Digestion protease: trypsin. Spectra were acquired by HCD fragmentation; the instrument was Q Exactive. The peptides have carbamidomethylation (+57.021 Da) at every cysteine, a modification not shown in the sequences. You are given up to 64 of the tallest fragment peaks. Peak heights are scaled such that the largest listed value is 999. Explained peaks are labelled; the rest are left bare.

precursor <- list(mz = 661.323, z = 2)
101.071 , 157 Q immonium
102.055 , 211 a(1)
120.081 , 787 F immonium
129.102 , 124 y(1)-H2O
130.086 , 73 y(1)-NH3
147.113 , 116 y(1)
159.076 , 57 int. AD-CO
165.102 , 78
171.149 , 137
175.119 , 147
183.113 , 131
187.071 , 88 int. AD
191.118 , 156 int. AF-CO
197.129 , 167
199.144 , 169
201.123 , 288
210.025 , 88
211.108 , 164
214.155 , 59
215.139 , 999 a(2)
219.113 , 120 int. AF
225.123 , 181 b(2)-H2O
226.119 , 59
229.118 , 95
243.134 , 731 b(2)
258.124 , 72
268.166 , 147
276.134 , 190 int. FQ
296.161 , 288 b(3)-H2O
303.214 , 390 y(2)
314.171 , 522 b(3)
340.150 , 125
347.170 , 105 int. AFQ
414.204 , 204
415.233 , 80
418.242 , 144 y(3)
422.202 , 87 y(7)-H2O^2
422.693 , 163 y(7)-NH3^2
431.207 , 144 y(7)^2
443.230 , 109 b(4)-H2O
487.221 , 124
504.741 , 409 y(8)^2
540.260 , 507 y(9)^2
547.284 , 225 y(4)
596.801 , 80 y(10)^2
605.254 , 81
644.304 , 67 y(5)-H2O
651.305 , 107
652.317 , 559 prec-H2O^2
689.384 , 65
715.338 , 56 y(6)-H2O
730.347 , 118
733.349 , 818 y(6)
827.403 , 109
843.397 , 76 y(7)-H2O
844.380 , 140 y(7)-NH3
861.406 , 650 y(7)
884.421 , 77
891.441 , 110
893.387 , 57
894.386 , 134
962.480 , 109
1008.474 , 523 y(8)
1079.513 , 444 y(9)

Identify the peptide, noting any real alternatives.
EIAFQADEDRK
Conf.: 99%